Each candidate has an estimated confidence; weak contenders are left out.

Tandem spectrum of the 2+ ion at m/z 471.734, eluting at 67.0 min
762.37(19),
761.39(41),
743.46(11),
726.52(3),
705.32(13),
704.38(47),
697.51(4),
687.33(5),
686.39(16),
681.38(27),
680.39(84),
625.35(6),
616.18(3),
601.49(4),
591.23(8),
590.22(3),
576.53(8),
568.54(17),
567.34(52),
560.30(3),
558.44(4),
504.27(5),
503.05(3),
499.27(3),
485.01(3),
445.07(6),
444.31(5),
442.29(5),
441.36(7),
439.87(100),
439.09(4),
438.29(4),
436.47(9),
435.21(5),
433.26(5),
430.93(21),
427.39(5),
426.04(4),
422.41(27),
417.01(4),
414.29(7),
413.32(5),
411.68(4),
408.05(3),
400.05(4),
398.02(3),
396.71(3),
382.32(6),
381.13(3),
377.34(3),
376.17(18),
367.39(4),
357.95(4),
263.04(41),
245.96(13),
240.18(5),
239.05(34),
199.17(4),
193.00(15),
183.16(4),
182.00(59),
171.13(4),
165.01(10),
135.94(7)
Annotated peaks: y6 at 680.39, y1 at 182.00, y5 at 567.34, b6 at 704.38, b2 at 263.04, b7 at 761.39, y2 at 239.05, y6+i at 681.38, b7+i at 762.37, b3 at 376.17, b6-H2O at 686.39, b6+i at 705.32, b7-H2O at 743.46, y1-NH3 at 165.01, b5 at 591.23, b4 at 504.27, b3+i at 377.34
Rank 1: DM(+15.99)LKSLGY
P(correct): 0.99
Molecular formula: C41H67N9O14S
Theoretical neutral mass: 941.4528 Da
Share of listed intensity explained: 56%
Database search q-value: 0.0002
Source protein: Small ribosomal subunit protein eS17A (rps1701, O42984)
Position in protein: 104-111
Protein's organism: Schizosaccharomyces pombe
Precursor neutral mass: 941.453 Da
Order taken from the database: D1-M2

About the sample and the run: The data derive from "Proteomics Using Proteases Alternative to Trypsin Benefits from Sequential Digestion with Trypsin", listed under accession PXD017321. Sample from Schizosaccharomyces pombe OY26. Conditions of this sample: strain: oy26; material: whole cell lysate; extract: in-gel digest with AspN. Enzymatic digestion was performed using Asp-N. Instrument and fragmentation method: LTQ Orbitrap Elite, CID. MS2 resolution: low (0.5 m/z tolerance).